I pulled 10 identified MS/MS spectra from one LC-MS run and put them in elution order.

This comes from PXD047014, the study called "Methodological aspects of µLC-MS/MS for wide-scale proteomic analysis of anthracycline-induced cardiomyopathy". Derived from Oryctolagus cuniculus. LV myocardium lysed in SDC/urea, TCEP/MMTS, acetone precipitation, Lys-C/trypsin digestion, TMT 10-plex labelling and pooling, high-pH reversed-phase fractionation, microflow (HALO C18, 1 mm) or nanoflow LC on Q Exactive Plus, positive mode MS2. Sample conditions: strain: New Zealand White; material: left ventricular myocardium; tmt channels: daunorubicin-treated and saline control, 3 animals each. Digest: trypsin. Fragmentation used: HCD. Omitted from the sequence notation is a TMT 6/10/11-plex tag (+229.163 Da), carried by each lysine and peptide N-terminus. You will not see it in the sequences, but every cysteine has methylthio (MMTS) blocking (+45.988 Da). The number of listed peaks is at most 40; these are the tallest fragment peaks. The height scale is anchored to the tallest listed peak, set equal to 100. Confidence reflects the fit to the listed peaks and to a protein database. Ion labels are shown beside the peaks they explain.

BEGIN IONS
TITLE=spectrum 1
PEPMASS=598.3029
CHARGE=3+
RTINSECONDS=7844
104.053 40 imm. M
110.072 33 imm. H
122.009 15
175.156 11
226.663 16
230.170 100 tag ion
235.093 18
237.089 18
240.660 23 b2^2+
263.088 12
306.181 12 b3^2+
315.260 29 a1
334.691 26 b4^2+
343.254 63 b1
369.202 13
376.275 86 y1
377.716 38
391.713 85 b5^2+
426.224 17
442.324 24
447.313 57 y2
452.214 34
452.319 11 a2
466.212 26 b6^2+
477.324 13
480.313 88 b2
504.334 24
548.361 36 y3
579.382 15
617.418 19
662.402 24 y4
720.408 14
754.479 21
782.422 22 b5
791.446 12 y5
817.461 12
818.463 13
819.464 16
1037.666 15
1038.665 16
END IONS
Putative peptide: IHMGNCAENTAK - almost certain, 99%
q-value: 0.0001
Species: Oryctolagus cuniculus
Order not fixed by the main ion series: none

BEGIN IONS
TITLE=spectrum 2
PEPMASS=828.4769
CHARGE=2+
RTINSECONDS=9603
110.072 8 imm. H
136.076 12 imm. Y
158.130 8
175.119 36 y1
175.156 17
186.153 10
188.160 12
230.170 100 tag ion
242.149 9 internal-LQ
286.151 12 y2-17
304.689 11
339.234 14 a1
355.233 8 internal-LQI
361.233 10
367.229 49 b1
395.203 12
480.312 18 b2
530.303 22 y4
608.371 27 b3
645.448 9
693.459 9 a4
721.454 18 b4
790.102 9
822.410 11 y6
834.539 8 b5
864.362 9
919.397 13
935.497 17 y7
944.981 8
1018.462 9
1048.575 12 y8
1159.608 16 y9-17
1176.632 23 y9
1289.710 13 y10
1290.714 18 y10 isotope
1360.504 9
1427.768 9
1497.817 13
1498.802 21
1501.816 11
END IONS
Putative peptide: HLQIIYEINQR - almost certain, 99%
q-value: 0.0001
Species: Oryctolagus cuniculus
Order not fixed by the main ion series: Y6-E7, I8-Q10

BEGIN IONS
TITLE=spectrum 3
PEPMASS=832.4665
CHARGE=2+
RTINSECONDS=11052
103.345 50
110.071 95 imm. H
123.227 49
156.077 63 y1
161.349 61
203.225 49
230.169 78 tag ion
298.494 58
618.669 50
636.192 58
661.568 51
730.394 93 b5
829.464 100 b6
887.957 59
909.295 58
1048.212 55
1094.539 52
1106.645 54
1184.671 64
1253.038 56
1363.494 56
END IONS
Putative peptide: VDSAQVPLILDQH - highly likely, 90%
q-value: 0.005
Species: Oryctolagus cuniculus
Order not fixed by the main ion series: V1-Q5, P7-Q12

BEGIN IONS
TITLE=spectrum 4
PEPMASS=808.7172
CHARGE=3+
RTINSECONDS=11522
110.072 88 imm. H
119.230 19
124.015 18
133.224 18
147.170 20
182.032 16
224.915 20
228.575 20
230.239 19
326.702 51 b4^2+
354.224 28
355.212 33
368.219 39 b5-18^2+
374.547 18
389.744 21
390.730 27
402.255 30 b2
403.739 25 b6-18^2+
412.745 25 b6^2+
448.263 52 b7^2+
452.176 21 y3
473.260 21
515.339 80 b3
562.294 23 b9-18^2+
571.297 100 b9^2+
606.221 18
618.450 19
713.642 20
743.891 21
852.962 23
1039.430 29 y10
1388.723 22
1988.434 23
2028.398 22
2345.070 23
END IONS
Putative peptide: TAIHTAAMDMLGGSGIESQCR - highly likely, 90%
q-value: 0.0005
Species: Oryctolagus cuniculus
Order not fixed by the main ion series: T1-A2, T5-A6, M8-D9, M10-L11, G12-S18, Q19-R21

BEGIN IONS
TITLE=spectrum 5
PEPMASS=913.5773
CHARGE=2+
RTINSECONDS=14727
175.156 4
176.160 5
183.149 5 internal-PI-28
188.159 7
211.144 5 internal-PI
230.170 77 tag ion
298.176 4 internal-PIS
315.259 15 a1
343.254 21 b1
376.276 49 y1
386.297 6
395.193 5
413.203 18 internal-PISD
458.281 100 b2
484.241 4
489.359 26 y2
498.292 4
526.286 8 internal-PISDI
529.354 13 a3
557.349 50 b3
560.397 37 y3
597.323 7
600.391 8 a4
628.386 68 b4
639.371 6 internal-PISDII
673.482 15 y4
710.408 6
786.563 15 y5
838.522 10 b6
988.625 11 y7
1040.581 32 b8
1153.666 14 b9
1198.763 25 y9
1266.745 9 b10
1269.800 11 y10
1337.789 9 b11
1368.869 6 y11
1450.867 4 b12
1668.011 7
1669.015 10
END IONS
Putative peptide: LDVAPISDIIAIK - almost certain, 99%
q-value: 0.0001
Species: Oryctolagus cuniculus
Order not fixed by the main ion series: P5-I6, S7-D8

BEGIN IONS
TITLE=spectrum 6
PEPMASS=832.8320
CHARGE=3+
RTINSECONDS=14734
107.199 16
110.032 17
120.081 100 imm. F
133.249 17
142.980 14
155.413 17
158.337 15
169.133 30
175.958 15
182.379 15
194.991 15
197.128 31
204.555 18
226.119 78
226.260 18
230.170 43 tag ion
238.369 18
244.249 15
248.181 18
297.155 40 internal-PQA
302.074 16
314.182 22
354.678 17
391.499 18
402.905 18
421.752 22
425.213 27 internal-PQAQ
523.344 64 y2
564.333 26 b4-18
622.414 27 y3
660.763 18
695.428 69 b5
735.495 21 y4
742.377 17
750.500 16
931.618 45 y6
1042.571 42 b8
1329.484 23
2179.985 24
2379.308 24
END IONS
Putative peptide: APPSIFAEVPQAQPVLVFK - highly likely, 90%
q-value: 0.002
Species: Oryctolagus cuniculus
Order not fixed by the main ion series: A1-I5, F6-E8, V9-Q13, P14-V15, F18-K19

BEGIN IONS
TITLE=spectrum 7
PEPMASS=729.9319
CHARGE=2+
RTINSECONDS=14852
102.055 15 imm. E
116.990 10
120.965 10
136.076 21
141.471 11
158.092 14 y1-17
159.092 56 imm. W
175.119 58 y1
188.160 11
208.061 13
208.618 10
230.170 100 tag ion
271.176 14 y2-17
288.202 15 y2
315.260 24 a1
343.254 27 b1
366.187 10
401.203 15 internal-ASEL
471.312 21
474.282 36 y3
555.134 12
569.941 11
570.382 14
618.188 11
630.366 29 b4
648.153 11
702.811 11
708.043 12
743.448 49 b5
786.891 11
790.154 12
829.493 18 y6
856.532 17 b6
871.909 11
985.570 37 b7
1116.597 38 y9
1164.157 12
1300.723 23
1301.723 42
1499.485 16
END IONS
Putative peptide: LASELLEWIR - almost certain, 99%
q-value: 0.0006
Order not fixed by the main ion series: A2-E4

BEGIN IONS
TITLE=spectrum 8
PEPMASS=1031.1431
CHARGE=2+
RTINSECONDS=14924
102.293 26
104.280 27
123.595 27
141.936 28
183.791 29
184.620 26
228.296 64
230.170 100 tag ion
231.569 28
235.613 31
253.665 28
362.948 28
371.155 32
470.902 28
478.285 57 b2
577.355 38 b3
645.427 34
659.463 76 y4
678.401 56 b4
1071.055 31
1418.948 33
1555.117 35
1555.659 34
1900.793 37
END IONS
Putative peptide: FTVTPSITQVVGILK - highly likely, 90%
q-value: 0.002
Order not fixed by the main ion series: F1-T2, P5-V11, G12-K15

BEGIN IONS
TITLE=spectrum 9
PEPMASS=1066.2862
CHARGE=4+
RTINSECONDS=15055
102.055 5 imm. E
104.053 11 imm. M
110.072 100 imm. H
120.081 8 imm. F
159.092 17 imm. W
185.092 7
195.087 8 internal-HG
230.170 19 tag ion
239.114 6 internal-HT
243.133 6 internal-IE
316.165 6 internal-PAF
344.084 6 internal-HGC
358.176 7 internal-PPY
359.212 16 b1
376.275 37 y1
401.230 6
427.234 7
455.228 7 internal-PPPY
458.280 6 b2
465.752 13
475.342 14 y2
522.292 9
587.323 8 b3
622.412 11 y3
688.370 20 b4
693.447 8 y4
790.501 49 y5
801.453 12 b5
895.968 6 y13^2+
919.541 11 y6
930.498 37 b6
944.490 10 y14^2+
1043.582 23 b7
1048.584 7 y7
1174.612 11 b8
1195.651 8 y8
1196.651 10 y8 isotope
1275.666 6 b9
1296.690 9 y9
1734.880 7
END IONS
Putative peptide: EVETIELMTTNLEWLHGCPPPYHTFEEPAFVK - almost certain, 99%
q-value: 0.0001
Species: Oryctolagus cuniculus
Order not fixed by the main ion series: T10-C18, P20-H23

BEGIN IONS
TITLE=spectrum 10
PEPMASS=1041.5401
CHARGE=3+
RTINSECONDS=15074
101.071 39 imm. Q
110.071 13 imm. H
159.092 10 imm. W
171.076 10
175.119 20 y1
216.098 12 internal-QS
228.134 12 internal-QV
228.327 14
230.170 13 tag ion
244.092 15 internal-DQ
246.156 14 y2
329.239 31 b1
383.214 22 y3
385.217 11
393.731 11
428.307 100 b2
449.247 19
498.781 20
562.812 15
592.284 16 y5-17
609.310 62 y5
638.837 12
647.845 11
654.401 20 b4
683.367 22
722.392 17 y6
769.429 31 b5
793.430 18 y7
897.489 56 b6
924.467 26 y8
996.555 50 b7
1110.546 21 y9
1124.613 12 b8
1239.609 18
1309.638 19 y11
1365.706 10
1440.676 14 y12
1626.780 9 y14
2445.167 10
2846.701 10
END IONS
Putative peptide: VVPEDQVQSTALSVMAQWMAIPEHAR - almost certain, 99%
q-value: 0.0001
Species: Oryctolagus cuniculus
Order not fixed by the main ion series: P3-E4, S9-L12, S13-V14, A16-Q17, P22-E23